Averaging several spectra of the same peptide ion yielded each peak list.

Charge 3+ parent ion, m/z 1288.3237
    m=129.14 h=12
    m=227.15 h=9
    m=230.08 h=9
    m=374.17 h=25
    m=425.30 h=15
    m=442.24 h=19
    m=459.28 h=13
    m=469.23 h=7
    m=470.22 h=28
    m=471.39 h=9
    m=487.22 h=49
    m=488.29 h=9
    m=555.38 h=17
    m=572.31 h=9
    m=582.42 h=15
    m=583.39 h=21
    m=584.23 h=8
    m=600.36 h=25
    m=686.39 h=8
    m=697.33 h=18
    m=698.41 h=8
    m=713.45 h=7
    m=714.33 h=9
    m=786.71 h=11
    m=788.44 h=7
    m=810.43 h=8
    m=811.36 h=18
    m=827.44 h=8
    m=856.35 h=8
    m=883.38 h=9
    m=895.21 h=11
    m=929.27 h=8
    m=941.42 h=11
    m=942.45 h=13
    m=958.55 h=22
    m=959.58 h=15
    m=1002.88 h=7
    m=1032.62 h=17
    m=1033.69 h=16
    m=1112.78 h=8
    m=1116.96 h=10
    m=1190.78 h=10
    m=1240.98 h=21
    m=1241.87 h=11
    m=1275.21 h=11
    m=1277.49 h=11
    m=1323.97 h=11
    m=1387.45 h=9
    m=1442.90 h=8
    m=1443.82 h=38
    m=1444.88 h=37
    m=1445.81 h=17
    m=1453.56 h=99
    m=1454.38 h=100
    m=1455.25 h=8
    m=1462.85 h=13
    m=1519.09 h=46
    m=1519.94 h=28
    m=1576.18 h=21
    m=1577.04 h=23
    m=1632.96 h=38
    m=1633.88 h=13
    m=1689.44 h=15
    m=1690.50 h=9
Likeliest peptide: SGDNIILNMPNNVTFDSSSATLKPAGAN(+0.98)TLTGVAMVLK
Estimated probability: 85%
Competing matches: none found
Mods: deamidation on N28; Elemental formula: C166H276N44O57S2; Calculated monoisotopic mass: 3861.9492 Da; Bonds covered: 12 of 37; Residues whose order the peaks leave open: S1-N4, P10-T14, D16-S19, A20-L22, P24-N28, T29-K38
Interpreted peaks: 129.14: y1-H2O; 374.17: b4; 459.28: a5; 469.23: b5-H2O; 470.22: b5-NH3; 471.39: b5-NH3 13C; 487.22: b5; 488.29: b5 13C; 572.31: a6; 583.39: b6-NH3; 584.23: b6-NH3 13C; 600.36: b6; 713.45: b7; 786.71: y16++; 810.43: b8-NH3; 827.44: b8; 929.27: y19++; 941.42: b9-NH3; 958.55: b9; 959.58: b9 13C; 1032.62: y10; 1116.96: y23++; 1190.78: y24++; 1443.82: y15; 1444.88: y15 13C; 1453.56: y29++; 1519.09: y30++; 1576.18: y31++

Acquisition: The specimen is from Escherichia coli. Fragmentation mode: HCD. Fragment m/z values are accurate only to about 0.5.